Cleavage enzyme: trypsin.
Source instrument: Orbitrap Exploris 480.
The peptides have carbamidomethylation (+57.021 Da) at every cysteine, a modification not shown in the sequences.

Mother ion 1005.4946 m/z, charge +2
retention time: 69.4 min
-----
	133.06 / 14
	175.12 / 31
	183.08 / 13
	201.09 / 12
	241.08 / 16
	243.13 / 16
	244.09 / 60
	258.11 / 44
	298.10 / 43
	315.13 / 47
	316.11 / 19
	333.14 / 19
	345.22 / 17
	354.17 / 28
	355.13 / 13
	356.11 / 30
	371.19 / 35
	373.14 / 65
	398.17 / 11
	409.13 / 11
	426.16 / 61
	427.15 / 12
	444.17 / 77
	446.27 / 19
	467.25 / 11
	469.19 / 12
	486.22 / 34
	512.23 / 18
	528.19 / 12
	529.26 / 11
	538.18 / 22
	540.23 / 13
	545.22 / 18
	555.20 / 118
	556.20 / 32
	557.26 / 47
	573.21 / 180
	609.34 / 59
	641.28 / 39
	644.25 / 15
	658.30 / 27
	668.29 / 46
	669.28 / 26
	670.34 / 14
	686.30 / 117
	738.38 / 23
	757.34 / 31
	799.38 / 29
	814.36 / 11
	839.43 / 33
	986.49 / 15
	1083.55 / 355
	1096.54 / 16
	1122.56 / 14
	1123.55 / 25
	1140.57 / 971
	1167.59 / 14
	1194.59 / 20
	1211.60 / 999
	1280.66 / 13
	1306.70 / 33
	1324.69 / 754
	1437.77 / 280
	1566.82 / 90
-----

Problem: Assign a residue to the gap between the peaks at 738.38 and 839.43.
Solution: Gap 101.05: threonine (T), residue mass 101.05.

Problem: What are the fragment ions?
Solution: 175.12: y1 | 345.22: y3 | 446.27: y4 | 609.34: y5 | 738.38: y6 | 839.43: y7 | 986.49: y8 | 1083.55: y9 | 1140.57: y10 | 1211.60: y11 | 1324.69: y12 | 1437.77: y13 | 1566.82: y14 | 201.09: b2 | 316.11: b3 | 444.17: b4 | 573.21: b5 | 686.30: b6 | 799.38: b7 | 1122.56: y10-H2O | 1123.55: y10-NH3 | 1194.59: y11-NH3 | 183.08: b2-H2O | 298.10: b3-H2O | 426.16: b4-H2O | 427.15: b4-NH3 | 555.20: b5-H2O | 668.29: b6-H2O | 669.28: b6-NH3 | 545.22: a5 | 658.30: a6 | 243.13: int. EI | 244.09: int. DQ | 258.11: int. QE | 315.13: int. ADQ | 355.13: int. DQE-H2O | 371.19: int. QEI | 373.14: int. DQE | 486.22: int. DQEI

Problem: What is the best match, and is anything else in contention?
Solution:
1. EADQEIIAGPFTEYTGLR (very high, 99%)